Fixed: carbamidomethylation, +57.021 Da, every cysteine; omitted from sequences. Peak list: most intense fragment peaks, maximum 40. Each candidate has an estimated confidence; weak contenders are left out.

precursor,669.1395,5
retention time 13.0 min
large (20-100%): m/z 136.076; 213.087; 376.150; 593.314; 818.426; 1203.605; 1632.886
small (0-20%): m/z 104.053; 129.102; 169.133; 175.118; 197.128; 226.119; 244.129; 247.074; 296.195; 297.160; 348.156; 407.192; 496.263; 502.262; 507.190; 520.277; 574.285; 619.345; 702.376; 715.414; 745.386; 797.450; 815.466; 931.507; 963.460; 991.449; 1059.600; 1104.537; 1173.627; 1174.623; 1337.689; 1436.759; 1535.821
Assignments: 104.053 = M immonium | 136.076 = Y immonium | 169.133 = internal VP-CO | 175.118 = y1 | 197.128 = internal VP | 213.087 = internal PD | 226.119 = internal PQ | 244.129 = internal DK | 247.074 = b2 | 296.195 = internal PVV | 297.160 = y5²⁺ | 376.150 = internal PDY | 407.192 = internal YDK | 496.263 = y4 | 507.190 = internal PDYM | 520.277 = internal YDKL | 574.285 = internal PVVYD | 593.314 = y5 | 702.376 = internal PVVYDK | 818.426 = y7 | 931.507 = y8 | 963.460 = a8 | 991.449 = b8 | 1059.600 = y9 | 1104.537 = b9 | 1174.623 = y10 | 1203.605 = b10 | 1337.689 = y11 | 1436.759 = y12 | 1535.821 = y13 | 1632.886 = y14
Proposed peptide: MDLEKPNYIVPDYMPVVYDKLPQPPSHR
Match confidence: confident, 99%
Elemental formula: C153H233N37O43S2; Calculated monoisotopic mass: 3340.6624 Da; Precursor error: -0.4 ppm; Backbone bonds with an ion: 15 of 27; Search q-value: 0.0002; Neutral mass: 3340.661 Da

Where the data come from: Proteolytic enzyme: trypsin. Measured on Orbitrap Fusion Lumos.